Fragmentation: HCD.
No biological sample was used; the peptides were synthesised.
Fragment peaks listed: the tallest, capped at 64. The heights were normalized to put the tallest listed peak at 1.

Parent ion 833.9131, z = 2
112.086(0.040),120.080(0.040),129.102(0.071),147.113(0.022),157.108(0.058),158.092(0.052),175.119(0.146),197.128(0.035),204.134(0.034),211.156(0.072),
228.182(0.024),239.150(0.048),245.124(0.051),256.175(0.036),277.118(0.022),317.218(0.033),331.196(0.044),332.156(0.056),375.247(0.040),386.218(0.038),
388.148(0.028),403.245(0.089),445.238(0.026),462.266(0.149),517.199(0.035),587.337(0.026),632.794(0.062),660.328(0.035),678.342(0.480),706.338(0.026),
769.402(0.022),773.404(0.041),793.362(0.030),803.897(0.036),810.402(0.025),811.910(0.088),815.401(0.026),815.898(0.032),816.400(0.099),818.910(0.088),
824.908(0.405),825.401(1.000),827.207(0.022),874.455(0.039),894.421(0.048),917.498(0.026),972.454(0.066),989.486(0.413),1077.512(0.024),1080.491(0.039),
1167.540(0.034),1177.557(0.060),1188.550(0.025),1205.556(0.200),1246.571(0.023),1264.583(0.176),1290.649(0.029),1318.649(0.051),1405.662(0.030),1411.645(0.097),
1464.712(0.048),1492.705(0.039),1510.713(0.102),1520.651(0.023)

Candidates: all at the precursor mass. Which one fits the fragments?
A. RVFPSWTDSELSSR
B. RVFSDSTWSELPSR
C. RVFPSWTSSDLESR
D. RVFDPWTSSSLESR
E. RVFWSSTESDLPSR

Candidate A: RVFPSWTDSELSSR.

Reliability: near certain, 99%
Identified fragments: 112.086 [imm R-NH3], 120.080 [imm F], 157.108 [y1-H2O], 158.092 [y1-NH3], 175.119 [y1], 228.182 [a2], 239.150 [b2-NH3], 245.124 [y2-NH3], 256.175 [b2], 332.156 [y3-NH3], 375.247 [a3], 386.218 [b3-NH3], 403.245 [b3], 445.238 [y4-NH3], 462.266 [y4], 587.337 [b5], 632.794 [y11 2+], 660.328 [y6-H2O], 678.342 [y6], 706.338 [y12 2+], 773.404 [b6], 793.362 [y7], 824.908 [precursor-H2O 2+], 825.401 [precursor-NH3 2+], 874.455 [b7], 894.421 [y8], 972.454 [b8-NH3], 989.486 [b8], 1080.491 [y9], 1167.540 [y10], 1177.557 [a10], 1188.550 [b10-NH3], 1205.556 [b10], 1246.571 [y11-H2O], 1264.583 [y11], 1290.649 [a11], 1318.649 [b11], 1405.662 [b12], 1411.645 [y12], 1464.712 [a13], 1492.705 [b13], 1510.713 [y13]